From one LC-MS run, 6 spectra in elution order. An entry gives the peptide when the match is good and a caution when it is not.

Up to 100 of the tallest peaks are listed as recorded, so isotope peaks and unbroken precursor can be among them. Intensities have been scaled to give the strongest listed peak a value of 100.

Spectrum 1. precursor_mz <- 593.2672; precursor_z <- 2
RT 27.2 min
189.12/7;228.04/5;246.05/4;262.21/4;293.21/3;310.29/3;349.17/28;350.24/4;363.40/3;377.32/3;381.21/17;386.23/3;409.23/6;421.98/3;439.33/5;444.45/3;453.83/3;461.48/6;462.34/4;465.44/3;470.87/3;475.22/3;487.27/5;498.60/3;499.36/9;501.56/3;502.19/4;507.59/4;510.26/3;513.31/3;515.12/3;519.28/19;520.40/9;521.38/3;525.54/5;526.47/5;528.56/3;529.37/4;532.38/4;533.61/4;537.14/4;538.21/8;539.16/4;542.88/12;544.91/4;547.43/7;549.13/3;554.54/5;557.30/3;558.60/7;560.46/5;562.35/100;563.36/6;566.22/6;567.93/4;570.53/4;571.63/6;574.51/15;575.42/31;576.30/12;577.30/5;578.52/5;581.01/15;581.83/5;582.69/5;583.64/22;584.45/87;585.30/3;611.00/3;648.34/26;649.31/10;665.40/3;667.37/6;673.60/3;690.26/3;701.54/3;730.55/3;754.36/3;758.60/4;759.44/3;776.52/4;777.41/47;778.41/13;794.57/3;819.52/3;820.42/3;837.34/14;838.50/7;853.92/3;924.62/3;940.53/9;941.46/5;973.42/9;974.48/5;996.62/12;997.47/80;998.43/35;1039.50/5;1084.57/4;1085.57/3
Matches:
  TSGYQ[+0.9840]EGISDK, probability 99%
Assigned peaks: p-H2O²⁺ = 584.45; y9 = 997.47; y7 = 777.41; y9 13C = 998.43; y3 = 349.17; y6 = 648.34; y5 = 519.28; a4 = 381.21; b8 = 837.34; y7 13C = 778.41; y10²⁺ = 542.88; y9²⁺ = 499.36; y8 = 940.53; y5 13C = 520.40; b5 = 538.21; b2 = 189.12; b8 13C = 838.50; b4 = 409.23; b6 = 667.37; y8 13C = 941.46; b10 = 1039.50; b3-H2O = 228.04; y3 13C = 350.24; y10 = 1084.57; b3 = 246.05; y2 = 262.21; b8-NH3 = 820.42; y10 13C = 1085.57

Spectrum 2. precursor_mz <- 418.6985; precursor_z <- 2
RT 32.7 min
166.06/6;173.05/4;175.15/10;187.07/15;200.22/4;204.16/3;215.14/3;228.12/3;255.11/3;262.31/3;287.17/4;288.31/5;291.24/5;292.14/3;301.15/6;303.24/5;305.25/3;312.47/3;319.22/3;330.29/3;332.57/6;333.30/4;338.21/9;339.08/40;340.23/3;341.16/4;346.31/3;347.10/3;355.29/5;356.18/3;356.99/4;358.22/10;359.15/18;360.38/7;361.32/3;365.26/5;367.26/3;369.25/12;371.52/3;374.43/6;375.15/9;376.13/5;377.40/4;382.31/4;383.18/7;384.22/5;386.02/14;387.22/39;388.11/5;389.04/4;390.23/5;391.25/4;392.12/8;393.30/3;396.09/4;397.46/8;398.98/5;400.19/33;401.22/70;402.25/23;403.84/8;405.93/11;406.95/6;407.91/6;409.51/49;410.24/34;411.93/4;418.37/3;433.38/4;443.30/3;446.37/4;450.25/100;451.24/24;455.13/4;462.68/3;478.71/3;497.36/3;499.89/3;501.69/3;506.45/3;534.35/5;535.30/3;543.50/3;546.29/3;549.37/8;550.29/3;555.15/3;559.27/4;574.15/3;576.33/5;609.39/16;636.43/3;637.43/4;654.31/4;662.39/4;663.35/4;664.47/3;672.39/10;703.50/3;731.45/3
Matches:
  DGN[+0.9840]VFQR, probability 95%
Assigned peaks: y3 = 450.25; p-H2O²⁺ = 409.51; b4 = 387.22; y3 13C = 451.24; a4 = 359.15; b4-H2O = 369.25; y1 = 175.15; y4 = 549.37; b5 = 534.35; b4 13C = 388.11; y2 = 303.24; b6 = 662.39; b2 = 173.05; y4 13C = 550.29

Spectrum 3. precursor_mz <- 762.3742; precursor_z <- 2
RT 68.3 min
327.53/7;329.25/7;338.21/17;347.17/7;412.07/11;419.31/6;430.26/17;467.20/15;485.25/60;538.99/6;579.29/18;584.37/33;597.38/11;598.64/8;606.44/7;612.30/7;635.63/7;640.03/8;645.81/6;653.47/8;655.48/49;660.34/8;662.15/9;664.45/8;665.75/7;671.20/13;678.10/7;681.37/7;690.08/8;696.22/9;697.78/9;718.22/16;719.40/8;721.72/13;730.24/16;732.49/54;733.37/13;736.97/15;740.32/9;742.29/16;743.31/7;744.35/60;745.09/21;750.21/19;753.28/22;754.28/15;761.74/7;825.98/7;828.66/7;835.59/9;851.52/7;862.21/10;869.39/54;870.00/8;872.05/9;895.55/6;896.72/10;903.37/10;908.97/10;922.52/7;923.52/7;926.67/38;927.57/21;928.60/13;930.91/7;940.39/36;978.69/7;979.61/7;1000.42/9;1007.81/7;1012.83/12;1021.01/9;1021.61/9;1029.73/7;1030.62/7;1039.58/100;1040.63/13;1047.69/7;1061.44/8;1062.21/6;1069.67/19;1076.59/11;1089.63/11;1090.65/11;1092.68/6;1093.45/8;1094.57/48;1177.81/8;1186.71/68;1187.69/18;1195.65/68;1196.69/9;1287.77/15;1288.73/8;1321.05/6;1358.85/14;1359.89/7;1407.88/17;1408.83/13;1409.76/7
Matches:
  SGAITPNDIAVFTAM[+15.9949], probability 99%
Assigned peaks: b11 = 1039.58; b12 = 1186.71; y11 = 1195.65; y4 = 485.25; b9 = 869.39; y6 = 655.48; y10 = 1094.57; b10 = 940.39; y5 = 584.37; p-H2O²⁺ = 753.28; b12 13C = 1187.69; y3 = 338.21; b5 = 430.26; y4-H2O = 467.20; b13 = 1287.77; b14 = 1358.85; b11 13C = 1040.63; y10-H2O = 1076.59; b11-H2O = 1021.61; y11 13C = 1196.69; b13 13C = 1288.73; y9-H2O = 979.61; b10-H2O = 922.52; b14 13C = 1359.89; b9-H2O = 851.52; b4 = 329.25

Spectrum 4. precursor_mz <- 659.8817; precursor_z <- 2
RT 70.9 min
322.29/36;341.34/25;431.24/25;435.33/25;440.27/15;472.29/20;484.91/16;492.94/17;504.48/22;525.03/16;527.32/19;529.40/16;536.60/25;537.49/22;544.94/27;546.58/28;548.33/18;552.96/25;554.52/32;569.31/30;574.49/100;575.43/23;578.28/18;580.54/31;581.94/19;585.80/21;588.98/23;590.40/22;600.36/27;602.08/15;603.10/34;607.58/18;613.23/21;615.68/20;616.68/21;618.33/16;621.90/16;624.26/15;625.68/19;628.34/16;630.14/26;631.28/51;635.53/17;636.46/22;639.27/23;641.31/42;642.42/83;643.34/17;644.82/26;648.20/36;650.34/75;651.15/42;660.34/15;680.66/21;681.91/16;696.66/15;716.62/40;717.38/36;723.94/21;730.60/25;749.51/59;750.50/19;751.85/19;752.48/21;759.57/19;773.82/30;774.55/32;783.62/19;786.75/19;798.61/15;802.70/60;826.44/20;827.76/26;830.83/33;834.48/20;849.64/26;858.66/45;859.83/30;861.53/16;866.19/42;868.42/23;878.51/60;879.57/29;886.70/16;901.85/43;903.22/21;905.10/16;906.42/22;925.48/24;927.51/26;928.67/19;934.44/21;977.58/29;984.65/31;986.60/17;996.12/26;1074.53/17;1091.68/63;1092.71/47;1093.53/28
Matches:
  LINVENSLLFR via the M+1 peak, probability 99%
Assigned peaks: p-H2O²⁺ = 650.34; y9 = 1091.68; y7 = 878.51; y6 = 749.51; y9 13C = 1092.71; y2 = 322.29; y10²⁺ = 603.10; b5 = 569.31; y8 = 977.58; y7 13C = 879.57; b3 = 341.34; y3 = 435.33; b7-H2O = 752.48; y6 13C = 750.50; y4 = 548.33; y5 = 635.53; y7-NH3 = 861.53; b4 = 440.27

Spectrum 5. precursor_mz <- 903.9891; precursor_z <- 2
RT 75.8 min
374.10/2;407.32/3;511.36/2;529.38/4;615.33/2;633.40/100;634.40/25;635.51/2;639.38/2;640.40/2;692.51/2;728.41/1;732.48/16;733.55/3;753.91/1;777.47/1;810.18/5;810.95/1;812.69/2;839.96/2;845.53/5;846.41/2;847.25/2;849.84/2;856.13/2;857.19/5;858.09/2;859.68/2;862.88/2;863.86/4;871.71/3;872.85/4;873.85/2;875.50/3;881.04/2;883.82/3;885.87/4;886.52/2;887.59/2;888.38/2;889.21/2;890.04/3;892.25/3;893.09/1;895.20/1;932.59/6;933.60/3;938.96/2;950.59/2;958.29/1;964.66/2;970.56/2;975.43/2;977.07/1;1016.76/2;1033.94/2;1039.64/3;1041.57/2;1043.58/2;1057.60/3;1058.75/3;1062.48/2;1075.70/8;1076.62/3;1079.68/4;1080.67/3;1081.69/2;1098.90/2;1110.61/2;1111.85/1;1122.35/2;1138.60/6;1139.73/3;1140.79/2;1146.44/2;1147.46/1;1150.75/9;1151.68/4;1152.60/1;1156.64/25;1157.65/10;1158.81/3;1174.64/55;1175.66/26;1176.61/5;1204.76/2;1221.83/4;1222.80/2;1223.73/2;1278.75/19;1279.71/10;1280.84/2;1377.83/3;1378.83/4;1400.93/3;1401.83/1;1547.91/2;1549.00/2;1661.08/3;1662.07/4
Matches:
  TSLGAVGAAM[+15.9949]SLVPEFIK, probability 99%
Assigned peaks: y5 = 633.40; b13 = 1174.64; b13 13C = 1175.66; b13-H2O = 1156.64; y5 13C = 634.40; y12 = 1278.75; y6 = 732.48; y12 13C = 1279.71; b13-H2O 13C = 1157.65; y10 = 1150.75; b12 = 1075.70; y8 = 932.59; y16²⁺ = 810.18; y7 = 845.53; y11 = 1221.83; y9 = 1079.68; y10 13C = 1151.68; b6 = 529.38; b17 13C = 1662.07; b12 13C = 1076.62; y8 13C = 933.60; y3 = 407.32; y13 = 1377.83; y6 13C = 733.55; b10 = 875.50; b12-H2O = 1057.60; b17 = 1661.08; y9 13C = 1080.67; b16 = 1547.91; y7 13C = 846.41; b6-H2O = 511.36; y11 13C = 1222.80; b16 13C = 1549.00

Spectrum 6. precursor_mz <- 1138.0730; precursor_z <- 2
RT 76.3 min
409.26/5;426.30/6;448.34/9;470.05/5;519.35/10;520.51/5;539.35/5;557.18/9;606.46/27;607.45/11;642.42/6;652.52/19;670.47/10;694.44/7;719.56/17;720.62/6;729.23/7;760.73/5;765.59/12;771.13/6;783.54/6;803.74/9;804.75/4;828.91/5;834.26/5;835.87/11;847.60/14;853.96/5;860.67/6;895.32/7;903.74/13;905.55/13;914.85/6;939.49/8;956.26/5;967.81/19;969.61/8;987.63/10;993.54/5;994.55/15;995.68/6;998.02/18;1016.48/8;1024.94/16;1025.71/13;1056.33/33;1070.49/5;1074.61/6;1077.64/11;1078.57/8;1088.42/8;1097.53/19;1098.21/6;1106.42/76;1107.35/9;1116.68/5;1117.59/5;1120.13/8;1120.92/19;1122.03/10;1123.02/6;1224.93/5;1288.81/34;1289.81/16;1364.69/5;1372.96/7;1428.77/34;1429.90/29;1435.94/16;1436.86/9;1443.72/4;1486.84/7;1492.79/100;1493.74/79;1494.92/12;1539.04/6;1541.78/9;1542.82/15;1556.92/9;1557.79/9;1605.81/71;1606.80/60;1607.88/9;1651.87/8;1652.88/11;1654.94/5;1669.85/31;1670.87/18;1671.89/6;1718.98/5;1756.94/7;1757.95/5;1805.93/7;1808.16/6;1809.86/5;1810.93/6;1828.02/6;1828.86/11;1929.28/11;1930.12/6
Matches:
  IIDGASILGM[+15.9949]FMM[+31.9898]GALSATTVK, probability 65%
  IIDGASILGM[+15.9949]FM[+31.9898]MGALSATTVK, probability 25%
These differ only in where the modification sits.
Assigned peaks (first sequence): y14 = 1492.79; y14 13C = 1493.74; y15 = 1605.81; y15 13C = 1606.80; y12 = 1288.81; b13 = 1428.77; b16 = 1669.85; b13 13C = 1429.90; y6 = 606.46; y19²⁺ = 967.81; b7-H2O = 652.52; b16 13C = 1670.87; y7 = 719.56; y13 = 1435.94; y12 13C = 1289.81; y9 = 847.60; y17²⁺ = 903.74; b8-H2O = 765.59; y6 13C = 607.45; y5 = 519.35; b7 = 670.47; b10 = 987.63; b15 = 1556.92; b15 13C = 1557.79; y13 13C = 1436.86; y4 = 448.34; y15²⁺ = 803.74; b10-H2O = 969.61; b16-H2O = 1651.87; y17 = 1805.93; b17 = 1756.94; b18-H2O 13C = 1810.93; a7 = 642.42; y7 13C = 720.62; b8 = 783.54; b18 = 1828.02; b6-H2O = 539.35; y16 = 1718.98; b17 13C = 1757.95; b18-H2O = 1809.86; y10-NH3 = 993.54; b11-H2O = 1116.68

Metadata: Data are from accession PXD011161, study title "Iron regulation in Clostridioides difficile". Source species: Clostridioides difficile 050-P50-2011. Cells lysed by sonication in urea/thiourea/CHAPS buffer, acetone precipitation, SDS-PAGE with lanes cut into 10 slices, in-gel trypsin digestion; nanoLC (self-packed C18, 80 min acetic acid/acetonitrile gradient) on an Orbitrap Elite. Sample conditions: material: cells (cytoplasmic proteome); genotype: wild type; treatment: high iron; dose: 15 µM iron; time: exponential growth phase; medium: Clostridium difficile minimal medium (CDMM). Protease: trypsin. MS/MS on LTQ Orbitrap Elite, fragmentation by CID. Fragment tolerance: 0.5 m/z.